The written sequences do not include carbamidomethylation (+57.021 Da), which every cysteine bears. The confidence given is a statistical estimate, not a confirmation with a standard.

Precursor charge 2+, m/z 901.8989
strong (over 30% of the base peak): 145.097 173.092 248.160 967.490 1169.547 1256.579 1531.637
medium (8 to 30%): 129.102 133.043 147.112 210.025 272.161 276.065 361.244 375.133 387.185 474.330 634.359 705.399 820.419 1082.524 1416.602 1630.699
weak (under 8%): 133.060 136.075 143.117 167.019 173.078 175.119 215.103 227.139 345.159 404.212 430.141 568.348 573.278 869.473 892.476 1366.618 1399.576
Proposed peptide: TAVN[+0.9840]CSSDFDACLITK
Estimated confidence: 99%
Modified residues: deamidation on N4
Precursor mass error: -1.7 ppm
Matched intensity: 88%
Backbone bonds with an ion: 14 of 15
From protein: CD59 glycoprotein (CD59, P13987)
Order not shown by the fragments: T1-A2
Peak labels:
129.10 → y1-H2O+
133.04 → immonium C(cam)
145.10 → a2+
147.11 → y1+
173.09 → b2+
215.10 → internal VN[+0.9840]
248.16 → y2+
272.16 → b3+
276.07 → internal N[+0.9840]C
345.16 → internal ACL
361.24 → y3+
375.13 → internal VN[+0.9840]C
387.19 → b4+
474.33 → y4+
634.36 → y5+
705.40 → y6+
820.42 → y7+
967.49 → y8+
1082.52 → y9+
1169.55 → y10+
1256.58 → y11+
1399.58 → y12-NH3+
1416.60 → y12+
1531.64 → y13+
1630.70 → y14+

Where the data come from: The sample was taken from Homo sapiens. Sample conditions: material: lung tissue; clinical group: adjacent non-malignant lung tissue; method: nanoLC-MS/MS, Q Exactive Plus, data-dependent, label-free. Proteins were proteolysed with trypsin. The fragments were produced by HCD.